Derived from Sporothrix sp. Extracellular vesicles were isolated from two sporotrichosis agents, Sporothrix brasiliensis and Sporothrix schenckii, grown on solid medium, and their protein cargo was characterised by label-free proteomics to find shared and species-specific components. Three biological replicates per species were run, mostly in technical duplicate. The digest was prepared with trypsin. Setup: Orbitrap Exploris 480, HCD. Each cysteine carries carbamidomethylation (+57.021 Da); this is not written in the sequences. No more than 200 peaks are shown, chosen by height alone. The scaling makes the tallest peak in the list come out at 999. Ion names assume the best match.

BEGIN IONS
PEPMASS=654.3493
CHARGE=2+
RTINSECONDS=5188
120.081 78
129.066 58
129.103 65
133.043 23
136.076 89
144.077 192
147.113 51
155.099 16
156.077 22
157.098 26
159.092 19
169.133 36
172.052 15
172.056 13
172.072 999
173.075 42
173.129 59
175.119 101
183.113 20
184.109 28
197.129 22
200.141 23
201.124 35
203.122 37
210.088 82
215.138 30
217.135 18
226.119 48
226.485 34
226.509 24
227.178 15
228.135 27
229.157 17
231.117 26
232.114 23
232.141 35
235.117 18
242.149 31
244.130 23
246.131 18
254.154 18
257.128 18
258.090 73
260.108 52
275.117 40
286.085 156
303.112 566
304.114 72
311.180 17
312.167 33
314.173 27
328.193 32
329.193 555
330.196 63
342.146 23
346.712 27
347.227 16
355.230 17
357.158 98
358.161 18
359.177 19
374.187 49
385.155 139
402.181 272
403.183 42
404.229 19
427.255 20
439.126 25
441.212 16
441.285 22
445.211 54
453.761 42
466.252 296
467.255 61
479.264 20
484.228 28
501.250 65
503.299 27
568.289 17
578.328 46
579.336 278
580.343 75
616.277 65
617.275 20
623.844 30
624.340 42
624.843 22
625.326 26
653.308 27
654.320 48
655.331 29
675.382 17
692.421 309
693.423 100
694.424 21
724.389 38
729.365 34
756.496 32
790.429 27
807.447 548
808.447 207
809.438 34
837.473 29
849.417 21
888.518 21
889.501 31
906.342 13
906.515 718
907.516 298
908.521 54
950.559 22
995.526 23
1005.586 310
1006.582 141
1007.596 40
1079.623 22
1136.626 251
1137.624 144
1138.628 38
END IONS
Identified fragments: y1 +R (175.12) | y2 +G (232.14) | y3 +P (329.19) | y4 +H (466.25) | y5 +L (579.34) | y6 +I (692.42) | y6++ (346.71) | y7 +D (807.45) | y7++ (404.23) | y8 +V (906.52) | y8++ (453.76) | y9 +V (1005.59) | y9++ (503.30) | y10 +M (1136.63) | b1 +[+43.0058]-Q (172.07) | b2 +M (303.11) | b3 +V (402.18) | b4 +V (501.25) | b5 +D (616.28) | b6 +I (729.37) | y3-NH3 (312.17) | y7-NH3 (790.43) | b2-NH3 (286.09) | b3-NH3 (385.16) | b4-NH3 (484.23) | a1 (144.08) | a2 (275.12) | a3 (374.19) | MV-CO internal (203.12) | MV internal (231.12) | HP internal (235.12) | VVD internal (314.17) | VVDI internal (427.26) | MVVD internal (445.21) | DILH internal (479.26) | b1 isotope (173.08) | b2 isotope (304.11) | y3 isotope (330.20) | b3 isotope (403.18) | y4 isotope (467.26) | y5 isotope (580.34) | b5 isotope (617.28) | y6 isotope (693.42) | y6 2nd isotope (694.42) | y7 isotope (808.45) | y8 isotope (907.52) | y8 2nd isotope (908.52) | y9 isotope (1006.58) | y10 isotope (1137.62) | y10 2nd isotope (1138.63)
Candidate sequences:
1) [+43.0058]-QMVVDILHPGR - 90%
PTMs: carbamylation on the N-terminus
Elemental formula: C56H94N18O16S
Calculated monoisotopic mass: 1306.6816 Da
Precursor error: +1.9 ppm
Explained intensity: 78%
Bond coverage: 10 of 10
Precursor neutral mass: 1306.684 Da
Residues the ladder does not order: none